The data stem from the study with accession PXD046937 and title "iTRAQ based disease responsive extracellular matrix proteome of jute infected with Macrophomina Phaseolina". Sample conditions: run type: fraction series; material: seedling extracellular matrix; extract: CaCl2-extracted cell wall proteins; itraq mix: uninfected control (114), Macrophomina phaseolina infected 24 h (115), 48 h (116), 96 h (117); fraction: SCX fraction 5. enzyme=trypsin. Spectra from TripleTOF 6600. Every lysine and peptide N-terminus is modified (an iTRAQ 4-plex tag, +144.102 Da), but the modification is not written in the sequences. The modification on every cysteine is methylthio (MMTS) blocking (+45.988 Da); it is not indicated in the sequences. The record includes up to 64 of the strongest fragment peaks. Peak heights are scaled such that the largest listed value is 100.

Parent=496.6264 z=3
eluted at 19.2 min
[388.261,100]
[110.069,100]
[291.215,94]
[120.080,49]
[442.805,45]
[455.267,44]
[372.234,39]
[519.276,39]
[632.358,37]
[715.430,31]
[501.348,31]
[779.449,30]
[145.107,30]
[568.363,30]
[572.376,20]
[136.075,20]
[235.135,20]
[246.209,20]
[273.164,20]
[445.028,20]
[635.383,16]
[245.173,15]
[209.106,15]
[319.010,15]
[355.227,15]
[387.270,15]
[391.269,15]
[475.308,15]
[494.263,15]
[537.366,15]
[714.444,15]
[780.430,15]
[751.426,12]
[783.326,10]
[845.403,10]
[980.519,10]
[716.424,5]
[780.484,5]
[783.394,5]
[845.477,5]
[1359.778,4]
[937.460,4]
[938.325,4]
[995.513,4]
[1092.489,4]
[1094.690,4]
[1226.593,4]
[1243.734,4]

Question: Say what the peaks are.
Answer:
y1: 291.215
y2: 388.261
y3: 501.348
y4: 572.376
y5(2+): 355.227
b1: 273.164
b2: 372.234
b3: 519.276
b4: 632.358
b5: 779.449
b7(2+): 494.263
b3-CH4SO: 455.267
b4-CH4SO: 568.363
b5-CH4SO: 715.430
a1: 245.173
a5: 751.426
internal HA: 209.106
Imm-H: 110.069
Imm-F: 120.080
intact tag: 145.107
b5-CH4SO 13C: 716.424

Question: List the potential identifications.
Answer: QVM(ox)LFHALPK - very strong

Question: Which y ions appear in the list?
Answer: y1, y2, y3, y4 and y5.

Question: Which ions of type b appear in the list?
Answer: b1, b2, b3, b4, b5 and b7.

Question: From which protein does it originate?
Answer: FAS1 domain-containing protein (COLO4_35983, A0A1R3GBI6), residues 116 to 125.